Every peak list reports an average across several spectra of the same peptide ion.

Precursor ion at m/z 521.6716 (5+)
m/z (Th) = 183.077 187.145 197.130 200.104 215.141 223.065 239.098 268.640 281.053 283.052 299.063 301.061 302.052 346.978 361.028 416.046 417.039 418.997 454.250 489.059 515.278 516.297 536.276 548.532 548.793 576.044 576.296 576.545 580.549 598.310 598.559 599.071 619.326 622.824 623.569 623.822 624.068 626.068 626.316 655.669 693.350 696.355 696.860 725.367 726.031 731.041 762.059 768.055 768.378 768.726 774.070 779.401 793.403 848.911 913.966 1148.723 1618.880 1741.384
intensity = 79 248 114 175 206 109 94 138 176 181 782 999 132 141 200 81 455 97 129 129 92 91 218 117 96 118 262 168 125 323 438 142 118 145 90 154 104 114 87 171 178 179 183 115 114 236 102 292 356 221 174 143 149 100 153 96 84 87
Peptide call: LTAQINHLQGHFAEHKKDHHSR
Match probability: 99%
PTMs: none
Elemental formula: C113H174N40O32
Monoisotopic mass: 2603.3218 Da
Backbone bonds with an ion: 11 of 21
Fragment annotation: a2+ (187.145); b2-H2O+ (197.130); y3++ (200.104); b2+ (215.141); y4++ (268.640); y7++ (454.250); y4+ (536.276); y10++ (622.824); y17+++ (693.350); y11++ (696.355); y11++ 13C (696.860); y18+++ (731.041); y6+ (779.401); y13++ (793.403); y14-NH3++ (848.911); y15++ (913.966)

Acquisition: The biological material was derived from Escherichia coli. Method used for fragmentation: HCD.